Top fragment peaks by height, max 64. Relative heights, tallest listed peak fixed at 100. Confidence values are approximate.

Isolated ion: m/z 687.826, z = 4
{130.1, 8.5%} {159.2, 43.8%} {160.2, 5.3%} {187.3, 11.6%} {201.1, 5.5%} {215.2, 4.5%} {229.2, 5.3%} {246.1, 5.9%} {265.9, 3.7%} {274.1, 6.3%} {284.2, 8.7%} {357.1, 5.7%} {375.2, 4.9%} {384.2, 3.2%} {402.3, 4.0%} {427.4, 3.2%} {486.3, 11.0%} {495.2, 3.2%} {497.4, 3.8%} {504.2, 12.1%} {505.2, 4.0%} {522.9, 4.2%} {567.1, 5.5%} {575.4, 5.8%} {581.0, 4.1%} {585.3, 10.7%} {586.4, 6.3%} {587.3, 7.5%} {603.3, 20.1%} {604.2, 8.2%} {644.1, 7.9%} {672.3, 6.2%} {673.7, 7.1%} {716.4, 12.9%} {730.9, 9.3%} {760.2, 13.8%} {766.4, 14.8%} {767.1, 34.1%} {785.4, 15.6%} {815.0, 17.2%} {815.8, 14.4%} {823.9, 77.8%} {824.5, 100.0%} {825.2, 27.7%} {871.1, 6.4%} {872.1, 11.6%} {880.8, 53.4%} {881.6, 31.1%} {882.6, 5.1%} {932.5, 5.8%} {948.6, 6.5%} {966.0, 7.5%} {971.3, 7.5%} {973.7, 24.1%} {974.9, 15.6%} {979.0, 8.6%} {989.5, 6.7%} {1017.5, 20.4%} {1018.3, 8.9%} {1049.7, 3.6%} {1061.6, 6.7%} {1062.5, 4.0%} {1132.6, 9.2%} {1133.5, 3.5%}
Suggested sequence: KMVMISLEGEDGLDEIYSFSESLR
Estimated confidence: 0.90
Mods: none | Bonds covered: 9 of 23 | Neutral mass: 2747.275 Da
Assignments: y3-H2O at 357.1, y3 at 375.2, b7 2+ at 402.3, y4 at 504.2, y4 13C at 505.2, b5-H2O at 585.3, b5 at 603.3, b5 13C at 604.2, b6-H2O at 672.3, b14 2+ at 760.2, b7-H2O at 785.4, b15 2+ at 824.5, y7 at 825.2, b16-H2O 2+ or y15-NH3 2+ at 872.1, y15 2+ or b16 2+ at 880.8, b8 at 932.5, y17 2+ at 973.7, b9 at 989.5

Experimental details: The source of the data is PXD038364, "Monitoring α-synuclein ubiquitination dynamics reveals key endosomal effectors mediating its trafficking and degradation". Material from Homo sapiens was analysed. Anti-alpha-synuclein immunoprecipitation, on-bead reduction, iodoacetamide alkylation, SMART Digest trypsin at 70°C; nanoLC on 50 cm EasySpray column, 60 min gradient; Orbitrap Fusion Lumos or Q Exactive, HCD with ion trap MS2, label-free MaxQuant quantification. Sample details: method: HCD, ion trap MS2, MaxQuant peak list partition of pooled runs; content: spectra pooled from all runs. Enzyme used for proteolysis: trypsin. Low-resolution MS/MS; allow 0.5 m/z on fragment masses.